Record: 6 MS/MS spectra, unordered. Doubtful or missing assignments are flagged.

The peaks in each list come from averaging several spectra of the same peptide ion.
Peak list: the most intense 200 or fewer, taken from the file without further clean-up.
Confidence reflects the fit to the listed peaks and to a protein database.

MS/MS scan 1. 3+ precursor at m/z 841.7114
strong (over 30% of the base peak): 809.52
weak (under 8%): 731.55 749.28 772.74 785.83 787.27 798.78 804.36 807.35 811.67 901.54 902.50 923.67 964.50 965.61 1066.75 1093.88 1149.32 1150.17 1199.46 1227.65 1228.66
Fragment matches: b12^2+ = 731.55; y7-98 = 804.36; y19-98^2+ = 1149.32; p-98^3+ = 809.52
Best match: KINLC(+57.02)NSAYYPHC(+57.02)TYS(+79.97)NPLK (toss-up) / KINLC(+57.02)NSAYYPHC(+57.02)T(+79.97)YSNPLK (long shot) / KINLC(+57.02)NSAYYPHC(+57.02)TY(+79.97)SNPLK (long shot)

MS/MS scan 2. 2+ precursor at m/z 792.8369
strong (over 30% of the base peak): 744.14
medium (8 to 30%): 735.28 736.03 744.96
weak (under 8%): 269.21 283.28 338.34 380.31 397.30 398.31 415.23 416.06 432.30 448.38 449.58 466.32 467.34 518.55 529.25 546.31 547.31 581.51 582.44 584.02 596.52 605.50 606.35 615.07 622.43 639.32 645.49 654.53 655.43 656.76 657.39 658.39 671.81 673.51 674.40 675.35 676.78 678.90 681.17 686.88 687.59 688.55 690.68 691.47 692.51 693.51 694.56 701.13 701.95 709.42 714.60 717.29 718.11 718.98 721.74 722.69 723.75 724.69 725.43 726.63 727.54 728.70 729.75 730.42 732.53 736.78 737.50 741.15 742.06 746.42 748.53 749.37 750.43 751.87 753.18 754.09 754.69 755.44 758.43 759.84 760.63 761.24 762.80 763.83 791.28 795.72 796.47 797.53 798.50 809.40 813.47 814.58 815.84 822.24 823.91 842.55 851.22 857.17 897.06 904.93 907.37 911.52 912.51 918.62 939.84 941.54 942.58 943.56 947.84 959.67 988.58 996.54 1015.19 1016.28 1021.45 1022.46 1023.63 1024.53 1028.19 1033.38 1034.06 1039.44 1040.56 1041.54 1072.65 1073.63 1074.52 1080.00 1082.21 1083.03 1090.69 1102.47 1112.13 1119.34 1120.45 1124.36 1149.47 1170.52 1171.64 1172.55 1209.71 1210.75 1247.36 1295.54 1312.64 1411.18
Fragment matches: y9^2+ = 654.53; y6-98 = 813.47; y9-98^2+ = 605.50; p-98^2+ = 744.14; y6-98 iso1 = 814.58
Best match: NYHMKS(+79.97)YDKYR (very likely)

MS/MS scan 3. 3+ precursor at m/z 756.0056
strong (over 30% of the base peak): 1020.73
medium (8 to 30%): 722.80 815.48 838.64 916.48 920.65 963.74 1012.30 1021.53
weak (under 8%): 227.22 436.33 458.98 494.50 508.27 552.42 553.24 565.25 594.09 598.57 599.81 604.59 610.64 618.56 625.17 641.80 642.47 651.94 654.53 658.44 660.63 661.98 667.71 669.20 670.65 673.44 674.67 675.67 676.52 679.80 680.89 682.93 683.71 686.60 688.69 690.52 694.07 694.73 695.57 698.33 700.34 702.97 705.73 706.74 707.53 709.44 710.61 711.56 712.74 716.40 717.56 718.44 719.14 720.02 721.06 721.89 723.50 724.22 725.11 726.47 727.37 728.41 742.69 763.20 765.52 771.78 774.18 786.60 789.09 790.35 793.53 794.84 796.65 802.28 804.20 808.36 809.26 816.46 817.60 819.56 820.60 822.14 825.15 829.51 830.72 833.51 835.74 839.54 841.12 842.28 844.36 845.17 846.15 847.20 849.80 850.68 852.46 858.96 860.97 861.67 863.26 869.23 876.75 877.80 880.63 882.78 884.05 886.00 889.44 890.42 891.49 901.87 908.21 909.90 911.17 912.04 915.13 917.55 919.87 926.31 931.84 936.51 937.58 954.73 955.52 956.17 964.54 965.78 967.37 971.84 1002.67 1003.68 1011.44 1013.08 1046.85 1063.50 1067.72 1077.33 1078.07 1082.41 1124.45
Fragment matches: y3 = 436.33; y4 = 565.25; y5 = 728.41; y6 = 815.48; y7 = 916.48; y8 = 1063.50; y12^2+ = 838.64; y14^2+ = 963.74; y15^2+ = 1020.73; b2 = 227.22; y15-17^2+ = 1012.30; y6 iso1 = 816.46; y7 iso1 = 917.55
Best match: LINSYEC(+57.02)HWFTSYENFR (near certain)
Source protein: High molecular weight rhoptry protein 2 (RhopH2, C0H571)
Location: 1028-1044
Species: Plasmodium falciparum

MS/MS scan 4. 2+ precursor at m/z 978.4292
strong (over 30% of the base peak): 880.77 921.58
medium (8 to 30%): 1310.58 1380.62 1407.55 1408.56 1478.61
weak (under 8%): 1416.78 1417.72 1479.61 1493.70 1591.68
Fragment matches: y10 = 1310.58; y11 = 1407.55; y12 = 1478.61; y13 = 1591.68; y15^2+ = 921.58; y12-98 = 1380.62; y13-98 = 1493.70; b13-98 = 1416.78; y11 iso1 = 1408.56; b13-98 iso1 = 1417.72; y12 iso1 = 1479.61
Best match: NHILAPTQEDDS(+79.97)IKS(+79.97)K (toss-up) / NHILAPT(+79.97)QEDDSIKS(+79.97)K (long shot) / NHILAPT(+79.97)QEDDS(+79.97)IKSK (long shot)

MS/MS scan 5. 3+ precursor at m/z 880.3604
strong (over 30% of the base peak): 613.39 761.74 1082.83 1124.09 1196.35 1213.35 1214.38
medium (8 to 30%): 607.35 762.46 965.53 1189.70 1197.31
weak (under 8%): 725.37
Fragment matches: y10^2+ = 613.39; b6 = 725.37; b10 = 1213.35; b10^2+ = 607.35; b18^2+ = 1082.83; b10-17 = 1196.35; y20^2+ or b20^2+ = 1189.70; b10-17 iso1 = 1197.31; b10 iso1 = 1214.38
Best match: NM(+15.99)M(+15.99)DNSNNFISNNM(+15.99)NNNFVNSR (toss-up)

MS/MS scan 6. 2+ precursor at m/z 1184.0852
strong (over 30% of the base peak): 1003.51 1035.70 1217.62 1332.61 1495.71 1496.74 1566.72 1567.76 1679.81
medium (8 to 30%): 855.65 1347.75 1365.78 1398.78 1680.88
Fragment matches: y8 = 1003.51; y10 = 1217.62; y11 = 1332.61; y12 = 1495.71; y13 = 1566.72; y14 = 1679.81; b9 = 1035.70; b8-17 = 855.65; b12-17 = 1347.75; y12 iso1 = 1496.74; y13 iso1 = 1567.76; y14 iso1 = 1680.88
Best match: LLFSNLLAYDLTSFNS(+79.97)LNNK (likely) / LLFSNLLAYDLTS(+79.97)FNSLNNK (long shot)

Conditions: The sample analysed here came from Plasmodium falciparum. Fragmentation type: CID. Fragment masses are of low resolution, good to about 0.5 m/z.